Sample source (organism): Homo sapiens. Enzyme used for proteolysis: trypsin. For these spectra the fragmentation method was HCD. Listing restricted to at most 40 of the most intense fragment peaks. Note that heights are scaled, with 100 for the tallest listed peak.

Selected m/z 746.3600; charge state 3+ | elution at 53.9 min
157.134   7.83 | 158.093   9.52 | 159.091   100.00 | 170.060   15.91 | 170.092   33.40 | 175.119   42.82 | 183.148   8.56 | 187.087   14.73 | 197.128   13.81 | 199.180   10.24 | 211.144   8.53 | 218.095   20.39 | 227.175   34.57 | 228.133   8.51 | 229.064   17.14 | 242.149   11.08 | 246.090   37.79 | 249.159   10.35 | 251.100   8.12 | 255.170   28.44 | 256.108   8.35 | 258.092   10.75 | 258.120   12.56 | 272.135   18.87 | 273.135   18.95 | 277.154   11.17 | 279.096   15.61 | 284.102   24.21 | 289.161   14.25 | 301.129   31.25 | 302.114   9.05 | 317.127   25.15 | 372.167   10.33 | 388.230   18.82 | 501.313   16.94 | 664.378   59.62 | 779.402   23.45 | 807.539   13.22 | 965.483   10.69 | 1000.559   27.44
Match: NMAWNWIQLNWDYLVNR at M+1 - 75%; or NMAWNWIQ(+0.98)LNWDYLVNR - 5%; or NMAWN(+0.98)WIQLNWDYLVNR - 5%
Source protein: Glutamyl aminopeptidase (ENPEP, Q07075); Protein's organism: Homo sapiens; Precursor neutral mass: 2236.058 Da (M+1 peak)
Peak assignments, taking the likeliest candidate:
mz,ion
175.119,y1+
289.161,y2+
388.230,y3+
501.313,y4+
664.378,y5+
779.402,y6+
965.483,y7+
246.090,b2+
317.127,b3+
158.093,y1-NH3+
272.135,y2-NH3+
229.064,b2-NH3+
218.095,a2+
228.133,LN internal
242.149,IQ internal
249.159,YL-CO internal
251.100,DY-CO internal
273.135,WN-CO internal
277.154,YL internal
279.096,DY internal
301.129,WN internal
302.114,WD internal
372.167,AWN internal
159.091,imm(W)